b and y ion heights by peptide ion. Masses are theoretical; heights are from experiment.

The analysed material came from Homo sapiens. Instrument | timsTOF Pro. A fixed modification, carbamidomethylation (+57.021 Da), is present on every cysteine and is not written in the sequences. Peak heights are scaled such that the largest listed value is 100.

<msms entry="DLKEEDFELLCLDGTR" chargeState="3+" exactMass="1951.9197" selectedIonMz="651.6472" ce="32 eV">
<m_z>1232.604 1119.520 1076.541 1006.436 947.498 919.454 877.394 834.414 721.330 561.299 503.722 448.215 333.188 276.167</m_z>
<rel>23 53 40 52 80 66 26 41 100 62 45 100 61 35</rel>
<ion>"b10" "b9" "y9" "b8" "y8" "y15²⁺" "b7" "y7" "y6" "y5" "b8²⁺" "y4" "y3" "y2"</ion>
</msms>

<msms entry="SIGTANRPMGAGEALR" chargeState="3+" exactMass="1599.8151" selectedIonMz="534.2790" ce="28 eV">
<m_z>901.456 804.403 757.399 700.857 700.374 673.363 672.346 621.822 621.798 616.341 586.304 545.304 529.282 488.283 451.232 359.240 359.193</m_z>
<rel>15 4 4 100 4 7 10 6 9 3 8 5 5 4 3 2 5</rel>
<ion>"y9" "y8" "y15²⁺" "y14²⁺" "b7" "y7" "y13²⁺" "y12²⁺" "b13²⁺" "y6" "y11²⁺" "y5" "y10²⁺" "y4" "y9²⁺" "y3" "b4"</ion>
</msms>

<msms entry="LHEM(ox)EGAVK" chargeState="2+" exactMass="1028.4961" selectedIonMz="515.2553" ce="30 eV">
<m_z>916.419 883.398 784.329 779.360 650.318 503.282 380.193 374.240 251.150</m_z>
<rel>91 57 68 81 43 83 43 87 100</rel>
<ion>"y8" "b8" "b7" "y7" "y6" "y5" "b3" "y4" "b2"</ion>
</msms>

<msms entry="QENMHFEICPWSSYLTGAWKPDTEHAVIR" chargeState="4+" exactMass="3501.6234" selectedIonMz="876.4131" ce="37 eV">
<m_z>1479.770 1294.142 1237.600 1189.476 1157.584 1109.058 1040.948 1037.537 1029.446 1016.018 1012.438 972.502 928.986 916.362 847.455 790.913 780.324 740.389 736.808 724.410 676.359 640.251 595.367 595.242 519.272 515.227 458.685 458.309</m_z>
<rel>57 27 31 57 63 67 46 85 46 50 26 58 51 76 66 47 7 29 54 34 73 47 81 100 59 37 77 78</rel>
<ion>"y13" "y22²⁺" "y21²⁺" "b9" "y20²⁺" "y19²⁺" "b17²⁺" "y9" "b8" "y18²⁺" "b16²⁺" "y17²⁺" "y16²⁺" "b7" "y15²⁺" "y14²⁺" "b12²⁺" "y13²⁺" "b11²⁺" "y6" "y11²⁺" "b5" "y5" "b9²⁺" "y9²⁺" "b8²⁺" "b7²⁺" "y4"</ion>
</msms>

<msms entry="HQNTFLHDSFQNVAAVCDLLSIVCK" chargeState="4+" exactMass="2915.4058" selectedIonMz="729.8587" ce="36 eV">
<m_z>1277.659 1206.622 1107.554 1080.486 1042.966 947.523 878.427 855.903 832.496 820.384 784.866 741.368 735.331 719.412 678.310 628.284 614.281 606.328 540.747 519.296 439.717 406.212 307.143</m_z>
<rel>29 14 37 35 54 35 38 69 30 46 51 57 93 39 43 25 40 51 100 96 53 68 43</rel>
<ion>"y11" "y10" "y9" "b9" "b18²⁺" "y8" "b7" "b15²⁺" "y7" "b14²⁺" "b13²⁺" "b6" "b12²⁺" "y6" "b11²⁺" "b5" "b10²⁺" "y5" "b9²⁺" "y4" "b7²⁺" "y3" "y2"</ion>
</msms>

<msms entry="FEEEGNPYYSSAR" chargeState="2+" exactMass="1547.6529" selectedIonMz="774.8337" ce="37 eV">
<m_z>1272.549 1143.506 1014.464 966.384 957.442 843.400 746.347 706.268 592.225 583.283 420.220 406.161 277.118</m_z>
<rel>44 26 13 41 10 100 24 12 28 35 54 60 96</rel>
<ion>"y11" "y10" "y9" "b8" "y8" "y7" "y6" "b6" "b5" "y5" "y4" "b3" "b2"</ion>
</msms>

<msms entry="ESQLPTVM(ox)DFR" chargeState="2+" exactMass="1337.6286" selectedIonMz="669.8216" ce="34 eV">
<m_z>1122.561 994.503 881.419 784.366 755.393 584.250 458.225 345.140 322.187</m_z>
<rel>5 40 100 62 24 23 45 95 20</rel>
<ion>"y9" "y8" "y7" "y6" "b7" "y4" "b4" "b3" "y2"</ion>
</msms>

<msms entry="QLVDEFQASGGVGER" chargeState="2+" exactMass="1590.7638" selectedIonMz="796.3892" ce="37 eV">
<m_z>1463.713 1350.628 1251.560 1136.533 1007.490 931.452 860.422 860.415 732.363 732.356 661.326 517.273 460.251 456.245 361.183 242.150</m_z>
<rel>30 33 25 24 43 44 33 53 54 76 51 33 53 52 100 80</rel>
<ion>"y14" "y13" "y12" "y11" "y10" "b8" "y9" "b7" "y8" "b6" "y7" "y5" "y4" "b4" "y3" "b2"</ion>
</msms>

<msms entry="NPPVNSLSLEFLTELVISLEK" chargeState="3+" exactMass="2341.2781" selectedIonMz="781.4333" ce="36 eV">
<m_z>1198.610 1144.682 1051.542 1031.598 930.551 688.424 589.356 476.271</m_z>
<rel>52 62 32 19 100 73 78 32</rel>
<ion>"b11" "y10" "b10" "y9" "y8" "y6" "y5" "y4"</ion>
</msms>

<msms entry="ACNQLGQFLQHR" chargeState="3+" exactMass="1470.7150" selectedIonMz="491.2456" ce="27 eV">
<m_z>998.553 885.469 828.448 772.341 700.846 700.389 620.831 587.261 553.320 499.780 474.177 443.238 440.236</m_z>
<rel>36 88 21 27 54 25 72 41 41 41 23 100 30</rel>
<ion>"y8" "y7" "y6" "b7" "y11²⁺" "y5" "y10²⁺" "b5" "y4" "y8²⁺" "b4" "y7²⁺" "y3"</ion>
</msms>

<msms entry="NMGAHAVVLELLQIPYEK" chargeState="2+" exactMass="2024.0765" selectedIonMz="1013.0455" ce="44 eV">
<m_z>1376.735 1344.777 1132.625 890.498 780.382 777.414 681.314 649.356 536.271 511.208</m_z>
<rel>44 60 59 84 58 100 100 9 79 54</rel>
<ion>"b13" "y11" "y9" "y7" "b8" "y6" "b7" "y5" "y4" "b5"</ion>
</msms>

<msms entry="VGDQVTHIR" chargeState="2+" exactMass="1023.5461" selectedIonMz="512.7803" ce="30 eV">
<m_z>925.485 868.464 850.442 753.437 625.378 526.310 499.251 425.262 400.183 288.203 272.124</m_z>
<rel>100 34 19 9 91 98 20 22 17 16 18</rel>
<ion>"y8" "y7" "b8" "y6" "y5" "y4" "b5" "y3" "b4" "y2" "b3"</ion>
</msms>